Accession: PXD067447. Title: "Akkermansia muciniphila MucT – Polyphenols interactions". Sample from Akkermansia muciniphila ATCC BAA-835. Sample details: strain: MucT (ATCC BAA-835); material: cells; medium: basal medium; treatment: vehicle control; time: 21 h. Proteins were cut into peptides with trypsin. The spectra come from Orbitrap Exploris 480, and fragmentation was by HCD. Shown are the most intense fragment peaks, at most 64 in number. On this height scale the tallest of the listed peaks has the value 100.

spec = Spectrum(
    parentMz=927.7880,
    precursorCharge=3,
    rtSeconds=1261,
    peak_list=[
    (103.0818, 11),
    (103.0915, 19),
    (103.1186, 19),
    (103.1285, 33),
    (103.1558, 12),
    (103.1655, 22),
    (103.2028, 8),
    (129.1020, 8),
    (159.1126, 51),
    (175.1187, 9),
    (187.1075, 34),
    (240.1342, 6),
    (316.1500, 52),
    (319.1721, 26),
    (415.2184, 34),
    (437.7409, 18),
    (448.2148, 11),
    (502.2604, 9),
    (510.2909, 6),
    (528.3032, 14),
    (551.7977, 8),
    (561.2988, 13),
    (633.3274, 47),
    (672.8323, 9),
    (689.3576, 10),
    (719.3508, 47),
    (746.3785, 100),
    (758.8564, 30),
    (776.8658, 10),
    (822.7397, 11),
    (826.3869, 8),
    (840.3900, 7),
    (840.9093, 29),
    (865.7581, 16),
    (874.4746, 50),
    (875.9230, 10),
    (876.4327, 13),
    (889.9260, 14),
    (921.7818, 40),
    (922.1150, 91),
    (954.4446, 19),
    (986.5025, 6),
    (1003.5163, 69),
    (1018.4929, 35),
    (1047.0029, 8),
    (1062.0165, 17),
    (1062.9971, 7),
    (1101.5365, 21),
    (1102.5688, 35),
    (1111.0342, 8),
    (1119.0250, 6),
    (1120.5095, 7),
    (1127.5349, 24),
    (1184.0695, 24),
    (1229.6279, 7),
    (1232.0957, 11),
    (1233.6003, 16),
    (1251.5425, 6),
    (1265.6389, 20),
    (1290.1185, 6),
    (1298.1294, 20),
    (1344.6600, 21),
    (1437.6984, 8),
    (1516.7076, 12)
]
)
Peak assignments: 175.1187 -> y1 +R | 319.1721 -> y3 +GS | 448.2148 -> y4 +E | 561.2988 -> y5 +L | 689.3576 -> y6 +Q | 746.3785 -> y7 +G | 874.4746 -> y8 +K | 437.7409 -> y8++ | 1003.5163 -> y9 +E | 502.2604 -> y9++ | 551.7977 -> y10++ +V | 1265.6389 -> y11 +Y | 633.3274 -> y11++ | 1437.6984 -> y13 +GD | 719.3508 -> y13++ | 776.8658 -> y14++ +D | 840.9093 -> y15++ +K | 1062.0165 -> y19++ | 1127.5349 -> y20++ +M | 1184.0695 -> y21++ +L | 1233.6003 -> y22++ +V | 822.7397 -> y22+++ | 1298.1294 -> y23++ +E | 865.7581 -> y23+++ | 187.1075 -> b2 +SV | 316.1500 -> b3 +E | 415.2184 -> b4 +V | 528.3032 -> b5 +L | 986.5025 -> b9 | 1101.5365 -> b10 +D | 1229.6279 -> b11 +K | 1344.6600 -> b12 +D | 672.8323 -> b12++ | 1516.7076 -> b14 +GD | 758.8564 -> b14++ | 840.3900 -> b15++ +Y | 889.9260 -> b16++ +V | 954.4446 -> b17++ +E | 1018.4929 -> b18++ +K | 1047.0029 -> b19++ +G | 1111.0342 -> b20++ +Q | 1232.0957 -> b22++ +LE | 1119.0250 -> y20-NH3++ | 510.2909 -> b5-H2O | 159.1126 -> a2 | 921.7818 -> parent-H2O+++ | 922.1150 -> parent-NH3+++
Peptide candidates:
- SVEVLMGRNDKDGDYVEKGQLEGSR (99%)
Modifications: none | Elemental formula: C115H189N35O43S | Theoretical neutral mass: 2780.3399 Da | Intensity explained: 83% | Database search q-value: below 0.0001 | Taxon: Akkermansia muciniphila | Precursor neutral mass: 2780.342 Da | Order not shown by the fragments: S1-V2, G7-N9, G13-D14, G23-S24